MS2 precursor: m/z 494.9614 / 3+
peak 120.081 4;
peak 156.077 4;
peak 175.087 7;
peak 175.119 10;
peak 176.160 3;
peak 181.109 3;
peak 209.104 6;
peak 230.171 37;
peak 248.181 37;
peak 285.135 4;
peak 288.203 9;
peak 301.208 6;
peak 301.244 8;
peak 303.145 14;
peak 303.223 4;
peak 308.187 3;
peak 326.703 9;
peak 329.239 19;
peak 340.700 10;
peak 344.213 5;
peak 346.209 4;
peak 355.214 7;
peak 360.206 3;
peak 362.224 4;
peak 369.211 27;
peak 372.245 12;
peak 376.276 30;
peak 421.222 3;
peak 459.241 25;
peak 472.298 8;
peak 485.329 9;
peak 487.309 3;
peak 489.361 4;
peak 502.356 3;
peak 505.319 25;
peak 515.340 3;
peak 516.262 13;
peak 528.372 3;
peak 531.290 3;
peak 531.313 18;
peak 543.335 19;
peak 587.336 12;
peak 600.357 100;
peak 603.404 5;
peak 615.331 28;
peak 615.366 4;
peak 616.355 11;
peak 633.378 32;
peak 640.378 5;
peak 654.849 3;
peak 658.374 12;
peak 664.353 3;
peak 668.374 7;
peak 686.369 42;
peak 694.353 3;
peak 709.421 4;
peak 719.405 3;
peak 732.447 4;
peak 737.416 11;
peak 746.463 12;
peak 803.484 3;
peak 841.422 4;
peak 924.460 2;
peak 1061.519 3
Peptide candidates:
- [TMT6plex]-AAIDHLQEK[TMT6plex]	99%
Modified residues: a TMT 6/10/11-plex tag on the N-terminus and a TMT 6/10/11-plex tag on K9
Chemical formula: C60[13C]8H113N15[15N]2O19
Calculated monoisotopic mass: 1481.8608 Da
Mass error: +1.1 ppm
Explained intensity: 45%
Backbone bonds with an ion: 8 of 8
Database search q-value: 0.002
Source protein: RE04053p (Upf2, Q9W3L1)
Assigned peaks: 600.357: b(4), 230.171: intact tag, 633.378: y(3), 376.276: y(1), 369.211: b(5)²⁺, 505.319: y(2), 746.463: y(4), 372.245: b(2), 616.355: y(3)-NH3, 737.416: b(5), 485.329: b(3), 301.208: b(1), 709.421: a(5), 615.366: y(3)-H2O, 360.206: b(5)-H2O²⁺, 487.309: y(2)-H2O, 719.405: b(5)-H2O, 308.187: y(3)-H2O²⁺

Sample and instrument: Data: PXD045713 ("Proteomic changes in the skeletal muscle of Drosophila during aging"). Taxonomy: Drosophila melanogaster. Experimental condition: run type: fraction series; strain: w1118; material: thorax (skeletal muscle), male; mixed conditions: age 1 week and 8 weeks; fraction: 15. Proteolysis was carried out with trypsin. Mass spectrometer Orbitrap Fusion, fragmentation HCD.